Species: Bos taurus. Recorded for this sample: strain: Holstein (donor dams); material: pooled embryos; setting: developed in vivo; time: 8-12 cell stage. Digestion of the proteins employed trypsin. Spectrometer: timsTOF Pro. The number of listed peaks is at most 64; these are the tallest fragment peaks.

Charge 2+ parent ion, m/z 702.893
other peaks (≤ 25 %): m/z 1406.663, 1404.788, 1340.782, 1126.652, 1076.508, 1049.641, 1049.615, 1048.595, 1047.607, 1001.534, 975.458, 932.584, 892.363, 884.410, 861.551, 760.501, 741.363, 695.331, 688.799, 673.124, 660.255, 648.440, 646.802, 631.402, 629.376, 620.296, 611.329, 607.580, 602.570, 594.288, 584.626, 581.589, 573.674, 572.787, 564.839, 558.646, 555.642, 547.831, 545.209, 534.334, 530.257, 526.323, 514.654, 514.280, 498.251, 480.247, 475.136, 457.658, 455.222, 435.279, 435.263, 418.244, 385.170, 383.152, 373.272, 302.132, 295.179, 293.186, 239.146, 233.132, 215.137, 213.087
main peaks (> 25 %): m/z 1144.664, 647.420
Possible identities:
- M[+15.9949]LPDATIIVFLR (0.99)
PTMs: oxidation on M1
Share of listed intensity explained: 62%
Bonds covered: 9 of 11
From protein: NLR family pyrin domain containing 8 (NLRP8, E1BL33)
Location: 326-337
Neutral mass: 1403.771 Da
Fragment ions: 213.087 [int. PD]; 215.137 [int. TI]; 233.132 [a2]; 385.170 [int. PDAT]; 418.244 [y3-NH3]; 435.263 [y3]; 498.251 [int. PDATI]; 534.334 [y4]; 629.376 [y11++]; 647.420 [y5]; 760.501 [y6]; 861.551 [y7]; 932.584 [y8]; 1047.607 [y9]; 1126.652 [y10-H2O]; 1144.664 [y10]